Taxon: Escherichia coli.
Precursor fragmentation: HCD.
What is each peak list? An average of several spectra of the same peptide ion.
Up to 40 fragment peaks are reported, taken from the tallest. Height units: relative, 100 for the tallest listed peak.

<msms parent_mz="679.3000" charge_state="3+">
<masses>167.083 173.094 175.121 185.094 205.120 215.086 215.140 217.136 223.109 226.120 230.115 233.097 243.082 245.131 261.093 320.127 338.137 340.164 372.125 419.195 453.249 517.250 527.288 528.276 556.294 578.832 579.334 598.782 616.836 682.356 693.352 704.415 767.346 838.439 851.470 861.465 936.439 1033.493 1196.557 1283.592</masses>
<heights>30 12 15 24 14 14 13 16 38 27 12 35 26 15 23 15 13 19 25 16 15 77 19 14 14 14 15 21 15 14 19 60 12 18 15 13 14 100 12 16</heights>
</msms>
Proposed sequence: EMELSYSYPNEHFFSR
ID confidence: 99%
Calculated mass: 2034.8782 Da; Matched intensity: 49%
Fragment annotation: 175.121 y1 | 233.097 a2 | 243.082 b2-H2O | 261.093 b2 | 320.127 int(SYS-H2O) | 338.137 int(SYS) | 372.125 b3-H2O | 517.250 y8++ | 556.294 y4 | 598.782 y9++ | 693.352 y5 | 767.346 y12++ | 936.439 y7 | 1033.493 y8 | 1196.557 y9 | 1283.592 y10